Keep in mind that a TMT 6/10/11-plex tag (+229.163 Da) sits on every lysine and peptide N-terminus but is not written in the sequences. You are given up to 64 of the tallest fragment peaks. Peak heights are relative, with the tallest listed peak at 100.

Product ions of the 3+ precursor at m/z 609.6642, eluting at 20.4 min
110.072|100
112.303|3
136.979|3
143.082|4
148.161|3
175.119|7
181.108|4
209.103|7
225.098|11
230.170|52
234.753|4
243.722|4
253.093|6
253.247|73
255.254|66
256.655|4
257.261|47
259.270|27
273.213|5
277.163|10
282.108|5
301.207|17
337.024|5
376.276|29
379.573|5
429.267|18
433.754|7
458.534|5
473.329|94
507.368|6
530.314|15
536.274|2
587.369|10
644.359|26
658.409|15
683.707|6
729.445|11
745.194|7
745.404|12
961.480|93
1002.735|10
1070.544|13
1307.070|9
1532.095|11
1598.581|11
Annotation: 376.276 y1 +K; 473.329 y2 +P; 587.369 y3 +N; 658.409 y4 +A; 729.445 y5 +A; 433.754 y6^2+ +H; 301.207 b1 +A; 429.267 b2 +Q; 530.314 b3 +T; 644.359 b4 +N; 745.404 b5 +T; 961.480 b7 +TD; 273.213 a1; 143.082 int(AA); 181.108 int(HA-CO); 209.103 int(HA); 225.098 int(DH-CO); 253.093 int(DH); 110.072 imm H; 230.170 intact tag
Best candidate: AQTNTTDHAANPK
Confidence: very strong
Lower-ranked matches: none found
PTMs: only the fixed ones
Elemental formula: C71[13C]8H129N21[15N]2O26
Observed mass: 1825.971 Da
Cleavage: one end was not made by the enzyme
Order taken from the database: T6-D7

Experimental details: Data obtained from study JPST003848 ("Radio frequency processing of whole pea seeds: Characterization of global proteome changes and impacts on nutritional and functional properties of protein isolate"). This one is from Lathyrus oleraceus subsp. oleraceus. The proteins underwent trypsin digestion. The instrument in this experiment was Q Exactive.